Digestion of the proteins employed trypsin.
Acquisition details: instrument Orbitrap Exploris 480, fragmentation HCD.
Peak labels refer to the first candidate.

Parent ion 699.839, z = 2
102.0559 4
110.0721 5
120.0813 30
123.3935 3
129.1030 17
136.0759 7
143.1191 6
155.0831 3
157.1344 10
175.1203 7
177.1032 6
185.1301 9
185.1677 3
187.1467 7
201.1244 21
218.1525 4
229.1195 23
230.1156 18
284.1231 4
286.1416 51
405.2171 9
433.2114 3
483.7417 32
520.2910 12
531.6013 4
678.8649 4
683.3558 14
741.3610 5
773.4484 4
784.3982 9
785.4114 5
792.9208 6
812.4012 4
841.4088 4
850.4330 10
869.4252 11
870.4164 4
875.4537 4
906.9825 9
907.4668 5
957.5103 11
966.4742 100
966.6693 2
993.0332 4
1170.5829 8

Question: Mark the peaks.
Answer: 175.1203: y1+, 520.2910: y4+, 683.3558: y5+, 812.4012: y6+, 869.4252: y7+, 966.4742: y8+, 483.7417: y8++, 229.1195: b2+, 286.1416: b3+, 433.2114: b4+, 201.1244: a2+, 405.2171: a4+, 155.0831: PG internal, 102.0559: immonium E, 120.0813: immonium F, 136.0759: immonium Y

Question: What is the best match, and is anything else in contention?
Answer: {"DLGFPGEYPFTR": 0.99}

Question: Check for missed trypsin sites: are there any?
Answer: No site was missed.

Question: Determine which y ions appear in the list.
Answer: y1, y4, y5, y6, y7 and y8.